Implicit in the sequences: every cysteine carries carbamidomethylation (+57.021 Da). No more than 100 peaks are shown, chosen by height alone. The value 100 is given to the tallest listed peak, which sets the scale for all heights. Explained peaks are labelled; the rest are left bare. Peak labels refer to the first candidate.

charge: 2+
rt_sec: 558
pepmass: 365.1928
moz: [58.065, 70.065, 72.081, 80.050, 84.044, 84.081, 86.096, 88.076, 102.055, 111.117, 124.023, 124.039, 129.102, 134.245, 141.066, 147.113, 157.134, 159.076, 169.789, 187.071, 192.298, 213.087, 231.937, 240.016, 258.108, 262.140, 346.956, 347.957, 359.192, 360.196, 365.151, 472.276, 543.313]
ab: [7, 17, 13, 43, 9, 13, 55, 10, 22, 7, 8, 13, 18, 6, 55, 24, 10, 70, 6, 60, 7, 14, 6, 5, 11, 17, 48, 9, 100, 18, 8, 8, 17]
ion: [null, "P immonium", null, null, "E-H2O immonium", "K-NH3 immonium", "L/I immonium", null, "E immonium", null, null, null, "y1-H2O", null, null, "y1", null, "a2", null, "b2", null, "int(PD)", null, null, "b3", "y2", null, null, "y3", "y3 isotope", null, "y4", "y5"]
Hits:
  GEALPDK	0.99
Monoisotopic mass: 728.3705 Da
Mass error: +0.8 ppm
Matched intensity: 64%
Backbone bonds with an ion: 5 of 6
Measured neutral mass: 728.371 Da
Residues whose order the peaks leave open: G1-E2

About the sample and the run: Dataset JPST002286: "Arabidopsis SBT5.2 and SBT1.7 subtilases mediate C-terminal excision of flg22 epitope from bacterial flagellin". Apoplastic fluid or o-chlorophenol-extracted culture medium proteins (or gel pieces) reduced with TCEP, alkylated, Lys-C/trypsin digested, C18 desalted; flagellin digests extracted without trypsin. Nano-LC C18, Q Exactive DDA, HCD top10. Experimental condition: organism: Arabidopsis thaliana; strain: Columbia; material: native 2D gel piece of submerged culture medium; genotype: wild type; medium: B5 liquid medium with 1% sucrose; extract: in-gel Lys-C/trypsin digest. The peptides come from proteins digested with trypsin. Fragmentation by HCD; spectra measured on Q Exactive.